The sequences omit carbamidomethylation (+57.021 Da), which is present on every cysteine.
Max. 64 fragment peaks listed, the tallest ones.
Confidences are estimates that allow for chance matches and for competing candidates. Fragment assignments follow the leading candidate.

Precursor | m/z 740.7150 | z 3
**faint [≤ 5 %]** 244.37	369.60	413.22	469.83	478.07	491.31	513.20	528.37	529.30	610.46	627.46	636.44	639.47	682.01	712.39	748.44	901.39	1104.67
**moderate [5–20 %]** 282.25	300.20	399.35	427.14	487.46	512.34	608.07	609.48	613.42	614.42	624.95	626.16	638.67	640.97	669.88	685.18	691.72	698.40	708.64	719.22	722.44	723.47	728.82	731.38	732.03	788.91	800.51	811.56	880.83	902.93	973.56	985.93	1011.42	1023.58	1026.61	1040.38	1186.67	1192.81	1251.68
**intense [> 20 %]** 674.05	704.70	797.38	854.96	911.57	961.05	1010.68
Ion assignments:
  413.22 y7 2+
  469.83 y8 2+
  640.97 y11 2+
  691.72 y12 2+
  797.38 y14 2+
  911.57 y16 2+
  961.05 y17 2+
  1010.68 y18 2+
  674.05 y18 3+
  300.20 b3
  399.35 b4
  627.46 b6
  698.40 b13 2+
  1023.58 b19 2+
  282.25 b3-H2O
  609.48 b6-H2O
  512.34 y4 or b5
  854.96 y15 2+ or b16 2+
  610.46 b6-H2O isotope
Top candidate: SIVVIDPDTGRELSPEEAHR, probability 99%
Modified residues: none
Monoisotopic mass: 2219.1182 Da
Bonds covered: 9 of 19
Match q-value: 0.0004
Measured neutral mass: 2219.123 Da
Order taken from the database: S1-I2, I5-D6, P7-D8, G10-E12, S14-H19

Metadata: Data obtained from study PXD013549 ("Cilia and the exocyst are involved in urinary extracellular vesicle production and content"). Sample: Canis lupus familiaris. Conditions of this sample: strain: MDCK; material: extracellular vesicles from conditioned medium; medium: MEM with 5% exosome-depleted FBS; extract: ultracentrifugation pellet, tryptic digest. The peptides come from proteins digested with trypsin. Instrument used: LTQ Orbitrap Elite. Fragments were measured at unit resolution, so match them within 0.5 m/z.